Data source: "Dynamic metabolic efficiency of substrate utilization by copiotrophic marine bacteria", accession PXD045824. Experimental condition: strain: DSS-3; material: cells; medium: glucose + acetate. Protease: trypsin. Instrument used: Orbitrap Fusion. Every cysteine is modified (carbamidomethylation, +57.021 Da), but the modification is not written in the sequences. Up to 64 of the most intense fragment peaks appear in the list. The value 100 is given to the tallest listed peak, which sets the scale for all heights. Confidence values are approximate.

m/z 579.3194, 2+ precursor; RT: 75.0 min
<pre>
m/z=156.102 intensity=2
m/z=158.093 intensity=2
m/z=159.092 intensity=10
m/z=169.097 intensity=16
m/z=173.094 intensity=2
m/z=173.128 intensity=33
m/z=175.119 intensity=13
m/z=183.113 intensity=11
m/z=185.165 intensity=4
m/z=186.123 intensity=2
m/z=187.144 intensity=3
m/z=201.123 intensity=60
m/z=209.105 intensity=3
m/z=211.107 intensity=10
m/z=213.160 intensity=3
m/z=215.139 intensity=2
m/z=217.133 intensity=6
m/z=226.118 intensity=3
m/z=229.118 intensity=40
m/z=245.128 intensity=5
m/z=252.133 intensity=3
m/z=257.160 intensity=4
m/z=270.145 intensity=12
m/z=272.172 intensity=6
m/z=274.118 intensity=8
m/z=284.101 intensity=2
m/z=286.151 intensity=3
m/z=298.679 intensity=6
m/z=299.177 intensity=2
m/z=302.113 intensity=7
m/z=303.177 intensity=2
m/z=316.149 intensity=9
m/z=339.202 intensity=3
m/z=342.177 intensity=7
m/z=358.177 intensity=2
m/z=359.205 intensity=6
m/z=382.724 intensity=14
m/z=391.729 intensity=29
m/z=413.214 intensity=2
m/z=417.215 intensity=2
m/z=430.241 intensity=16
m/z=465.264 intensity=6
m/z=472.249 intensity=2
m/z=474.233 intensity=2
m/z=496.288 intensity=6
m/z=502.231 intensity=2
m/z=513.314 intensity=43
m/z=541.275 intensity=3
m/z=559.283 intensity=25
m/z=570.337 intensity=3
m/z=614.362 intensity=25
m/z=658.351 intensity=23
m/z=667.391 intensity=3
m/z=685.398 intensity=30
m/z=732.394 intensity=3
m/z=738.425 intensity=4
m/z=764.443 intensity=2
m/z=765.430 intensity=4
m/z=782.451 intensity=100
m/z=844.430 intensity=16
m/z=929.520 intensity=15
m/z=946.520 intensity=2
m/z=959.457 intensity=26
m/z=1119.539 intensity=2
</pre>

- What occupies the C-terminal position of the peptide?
  That is arginine (R).

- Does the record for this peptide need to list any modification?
  Nope.

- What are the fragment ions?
  * 175.119 = y1
* 303.177 = y2
* 513.314 = y4
* 614.362 = y5
* 685.398 = y6
* 782.451 = y7
* 391.729 = y7++
* 929.520 = y8
* 465.264 = y8++
* 229.118 = b2
* 158.093 = y1-NH3
* 286.151 = y2-NH3
* 496.288 = y4-NH3
* 298.679 = y5-H2O++
* 667.391 = y6-H2O
* 764.443 = y7-H2O
* 765.430 = y7-NH3
* 382.724 = y7-H2O++
* 211.107 = b2-H2O
* 358.177 = b3-H2O
* 201.123 = a2
* 169.097 = int PA
* 217.133 = int FP-CO
* 245.128 = int FP
* 252.133 = int PAT-H2O
* 270.145 = int PAT
* 339.202 = int PLQ
* 417.215 = int FPAT

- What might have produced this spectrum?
  EVFPATPLQR (confidence 99%)
Probably mixed in: SIDWVEAPSR, 2+, precursor 580.29. Ions: b3 316.149, y3 359.205, y4 430.241, b4 502.231, y5 559.283, y6 658.351, y7 844.430, y8 959.457